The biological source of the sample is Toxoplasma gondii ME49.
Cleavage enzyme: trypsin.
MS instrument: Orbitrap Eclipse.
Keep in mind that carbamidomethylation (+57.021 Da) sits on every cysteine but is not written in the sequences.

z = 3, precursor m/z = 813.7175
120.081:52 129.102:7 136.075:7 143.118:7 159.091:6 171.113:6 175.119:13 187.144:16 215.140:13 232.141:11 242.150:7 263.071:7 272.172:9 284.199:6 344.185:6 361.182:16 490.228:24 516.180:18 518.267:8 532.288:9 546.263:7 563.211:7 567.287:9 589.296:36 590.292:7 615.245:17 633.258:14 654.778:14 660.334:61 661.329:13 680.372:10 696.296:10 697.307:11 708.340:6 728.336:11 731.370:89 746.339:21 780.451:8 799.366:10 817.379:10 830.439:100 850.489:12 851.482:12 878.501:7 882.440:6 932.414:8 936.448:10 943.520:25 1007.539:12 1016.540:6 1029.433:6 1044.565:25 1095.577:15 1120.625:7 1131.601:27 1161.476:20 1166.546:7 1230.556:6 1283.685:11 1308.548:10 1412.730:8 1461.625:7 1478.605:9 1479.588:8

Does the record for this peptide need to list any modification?
Yes, namely oxidation on M5.

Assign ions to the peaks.
  120.081 imm. F
  143.118 int VA-28
  171.113 int VA
  175.119 y1
  187.144 int TI-28
  215.140 int TI
  232.141 y2
  242.150 int VAA
  263.071 int DM[+15.9949]
  284.199 int VLA
  361.182 y3
  490.228 y4
  516.180 b5-18
  589.296 y5
  615.245 b6-18
  633.258 b6
  660.334 y6
  728.336 b7-18
  731.370 y7
  746.339 b7
  799.366 b8-18
  817.379 b8
  830.439 y8
  932.414 b9
  943.520 y9
  1029.433 b10-18
  1044.565 y10
  1131.601 y11
  1161.476 b11
  1308.548 b12
  1478.605 b14-18
  1479.588 b14-17

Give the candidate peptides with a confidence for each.
EAADM[+15.9949]VLADDNFSTIVAAVEEGR
Reliability: 99%